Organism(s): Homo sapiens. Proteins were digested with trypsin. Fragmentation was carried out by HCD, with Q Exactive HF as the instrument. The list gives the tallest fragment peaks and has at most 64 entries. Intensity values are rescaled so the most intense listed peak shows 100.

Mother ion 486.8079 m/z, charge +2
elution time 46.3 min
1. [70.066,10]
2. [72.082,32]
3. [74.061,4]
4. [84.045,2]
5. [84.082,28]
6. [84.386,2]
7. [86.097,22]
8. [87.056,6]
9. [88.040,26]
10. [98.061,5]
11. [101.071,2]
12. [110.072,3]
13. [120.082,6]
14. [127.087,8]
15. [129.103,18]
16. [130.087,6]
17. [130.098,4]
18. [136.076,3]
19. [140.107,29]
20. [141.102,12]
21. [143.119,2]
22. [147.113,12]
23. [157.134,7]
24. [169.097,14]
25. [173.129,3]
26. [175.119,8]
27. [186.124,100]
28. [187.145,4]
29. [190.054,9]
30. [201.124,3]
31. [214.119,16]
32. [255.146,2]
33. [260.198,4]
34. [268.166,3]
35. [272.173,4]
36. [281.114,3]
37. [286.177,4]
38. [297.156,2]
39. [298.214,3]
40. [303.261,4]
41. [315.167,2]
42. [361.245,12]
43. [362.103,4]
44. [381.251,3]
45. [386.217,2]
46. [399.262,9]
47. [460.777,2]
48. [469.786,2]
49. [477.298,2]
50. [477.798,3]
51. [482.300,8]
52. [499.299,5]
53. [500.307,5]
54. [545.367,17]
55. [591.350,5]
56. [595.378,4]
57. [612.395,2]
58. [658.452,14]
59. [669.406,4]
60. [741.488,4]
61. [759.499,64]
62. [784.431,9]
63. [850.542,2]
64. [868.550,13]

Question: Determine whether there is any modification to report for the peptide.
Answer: Yes (propionylation on K5).

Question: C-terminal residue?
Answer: It is lysine (K).

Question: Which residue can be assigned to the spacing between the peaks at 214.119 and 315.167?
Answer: Delta = 101.048; match: threonine (T) (residue mass 101.048).

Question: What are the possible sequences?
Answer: NVTLK(prop)TIK (90%)

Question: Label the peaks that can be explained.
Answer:
| m/z | ion |
|---|---|
| 72.082 | immonium V |
| 74.061 | immonium T |
| 84.082 | immonium K-NH3 |
| 86.097 | immonium L/I |
| 87.056 | a1 |
| 129.103 | y1-H2O |
| 130.087 | y1-NH3 |
| 147.113 | y1 |
| 173.129 | internal VT-CO |
| 186.124 | a2 |
| 201.124 | internal VT |
| 214.119 | b2 |
| 260.198 | y2 |
| 268.166 | internal K(prop)T-H2O |
| 286.177 | internal K(prop)T |
| 297.156 | b3-H2O |
| 298.214 | internal LK(prop) |
| 315.167 | b3 |
| 361.245 | y3 |
| 381.251 | internal TLK(prop)-H2O |
| 399.262 | internal TLK(prop) |
| 500.307 | internal TLK(prop)T |
| 545.367 | y4 |
| 658.452 | y5 |
| 741.488 | y6-H2O |
| 759.499 | y6 |

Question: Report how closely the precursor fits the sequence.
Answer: Error -0.3 ppm vs. calculated m/z 486.8080.

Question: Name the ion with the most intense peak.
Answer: Peak m/z 186.124 -> a2: the first 2 residues (NV), charge 1+, minus CO.